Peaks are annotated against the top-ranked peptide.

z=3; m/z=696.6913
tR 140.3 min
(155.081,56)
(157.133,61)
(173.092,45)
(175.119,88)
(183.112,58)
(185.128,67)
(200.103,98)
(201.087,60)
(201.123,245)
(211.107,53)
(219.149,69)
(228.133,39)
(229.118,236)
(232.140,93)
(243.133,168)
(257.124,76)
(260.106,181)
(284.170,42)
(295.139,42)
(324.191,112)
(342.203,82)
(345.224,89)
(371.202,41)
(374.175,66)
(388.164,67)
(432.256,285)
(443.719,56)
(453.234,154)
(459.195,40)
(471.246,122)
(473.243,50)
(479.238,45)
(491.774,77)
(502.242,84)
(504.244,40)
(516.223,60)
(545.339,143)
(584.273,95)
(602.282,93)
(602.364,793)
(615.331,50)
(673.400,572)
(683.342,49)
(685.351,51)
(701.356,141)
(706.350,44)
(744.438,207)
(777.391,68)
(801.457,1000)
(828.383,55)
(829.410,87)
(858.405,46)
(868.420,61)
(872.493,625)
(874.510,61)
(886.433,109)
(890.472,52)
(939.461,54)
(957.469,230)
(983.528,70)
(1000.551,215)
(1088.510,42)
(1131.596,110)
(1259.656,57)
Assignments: [(175.119, "y1 +R"), (232.140, "y2 +G"), (345.224, "y3 +I"), (432.256, "y4 +S"), (545.339, "y5 +L"), (602.364, "y6 +G"), (673.400, "y7 +A"), (744.438, "y8 +A"), (801.457, "y9 +G"), (872.493, "y10 +A"), (1000.551, "y11 +Q"), (1131.596, "y12 +M"), (1259.656, "y14 +GA"), (229.118, "b2 +EV"), (342.203, "b3 +L"), (471.246, "b4 +E"), (602.282, "b5 +M"), (701.356, "b6 +V"), (829.410, "b7 +Q"), (886.433, "b8 +G"), (957.469, "b9 +A"), (1088.510, "b10 +M"), (983.528, "y11-NH3"), (491.774, "y11-H2O++"), (685.351, "y15-H2O++"), (211.107, "b2-H2O"), (324.191, "b3-H2O"), (453.234, "b4-H2O"), (584.273, "b5-H2O"), (683.342, "b6-H2O"), (868.420, "b8-H2O"), (939.461, "b9-H2O"), (201.123, "a2"), (200.103, "internal-QA"), (228.133, "internal-VQ"), (243.133, "internal-LE"), (257.124, "internal-QGA"), (260.106, "internal-MQ"), (374.175, "internal-LEM"), (388.164, "internal-QGAM"), (473.243, "internal-VLEM")]
Interpretation: EVLEMVQGAMQAGAAGLSIGR
Confidence: high, 99%
Formula: C87H150N26O29S2
Precursor error: +0.8 ppm
Share of listed intensity explained: 85%
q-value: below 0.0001
Protein: 2-amino-3,7-dideoxy-D-threo-hept-6-ulosonate synthase (aroA', O67506)
Residues: 211-231
Measured neutral mass: 2087.052 Da
Order not fixed by the main ion series: E1-V2

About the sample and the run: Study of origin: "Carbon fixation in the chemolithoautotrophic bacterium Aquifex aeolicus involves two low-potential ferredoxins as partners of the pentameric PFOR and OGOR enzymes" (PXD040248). The sample derives from Aquifex aeolicus. The sample: strain: VF5; material: cells; medium: SME mineral medium with thiosulfate under H2/CO2; time: late exponential phase; extract: total protein extract (5% SDS), S-Trap digestion. The enzyme used for digestion was trypsin. Instrument and fragmentation method: Q Exactive, HCD.